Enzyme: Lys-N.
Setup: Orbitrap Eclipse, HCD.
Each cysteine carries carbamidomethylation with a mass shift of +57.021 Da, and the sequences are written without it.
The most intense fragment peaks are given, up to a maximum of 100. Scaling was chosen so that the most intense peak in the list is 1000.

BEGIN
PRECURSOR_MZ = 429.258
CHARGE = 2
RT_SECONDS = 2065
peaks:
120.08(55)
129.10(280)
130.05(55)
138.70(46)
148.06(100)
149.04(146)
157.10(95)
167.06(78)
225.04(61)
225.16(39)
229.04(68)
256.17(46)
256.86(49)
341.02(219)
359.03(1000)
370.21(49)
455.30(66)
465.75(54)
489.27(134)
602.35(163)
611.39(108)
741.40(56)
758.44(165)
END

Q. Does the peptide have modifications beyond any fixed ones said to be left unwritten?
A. No.

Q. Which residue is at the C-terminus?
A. Glutamate, i.e. E.

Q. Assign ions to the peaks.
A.
m/z 148.06: y1 +E
m/z 489.27: y4 +KNV
m/z 602.35: y5 +I
m/z 758.44: y7 +GV
m/z 157.10: b2 +VG
m/z 256.17: b3 +V
m/z 611.39: b6 +IKN
m/z 130.05: y1-H2O
m/z 129.10: a2
m/z 455.30: int(VIKN)

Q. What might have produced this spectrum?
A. VGVIKNVE
Conf.: 99%

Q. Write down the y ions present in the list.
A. y1, y4, y5 and y7.

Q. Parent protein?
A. Elongation factor 1-alpha 2 (EEF1A2, Q05639), residues 435 to 442.

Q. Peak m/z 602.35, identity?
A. m/z 602.35 is y5: the last 5 residues (IKNVE), charge 1+.